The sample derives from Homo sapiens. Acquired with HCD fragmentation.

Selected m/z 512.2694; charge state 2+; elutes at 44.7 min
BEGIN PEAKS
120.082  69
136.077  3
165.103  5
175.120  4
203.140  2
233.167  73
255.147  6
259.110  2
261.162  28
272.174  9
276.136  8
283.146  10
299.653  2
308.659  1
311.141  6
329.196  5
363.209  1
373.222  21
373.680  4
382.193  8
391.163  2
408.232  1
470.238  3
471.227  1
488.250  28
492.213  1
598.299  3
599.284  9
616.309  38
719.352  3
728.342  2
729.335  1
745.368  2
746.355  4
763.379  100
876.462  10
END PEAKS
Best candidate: FLFQDTPR
P(correct): 99%
Other contenders: none close
Intensity explained: 91%; Species: Homo sapiens; Neutral mass: 1022.524 Da
Explained peaks:
* 763.379 = y_6
* 233.167 = a_2
* 120.082 = F immonium
* 616.309 = y_5
* 488.250 = y_4
* 261.162 = b_2
* 373.222 = y_3
* 876.462 = y_7
* 599.284 = y_5-17
* 272.174 = y_2
* 382.193 = y_6^2
* 276.136 = internal-FQ
* 255.147 = y_2-17
* 746.355 = y_6-17
* 373.680 = y_6-17^2
* 175.120 = y_1
* 598.299 = y_5-18
* 470.238 = y_4-18
* 745.368 = y_6-18
* 391.163 = internal-FQD
* 299.653 = y_5-18^2
* 408.232 = b_3
* 308.659 = y_5^2
* 492.213 = internal-FQDT
* 471.227 = y_4-17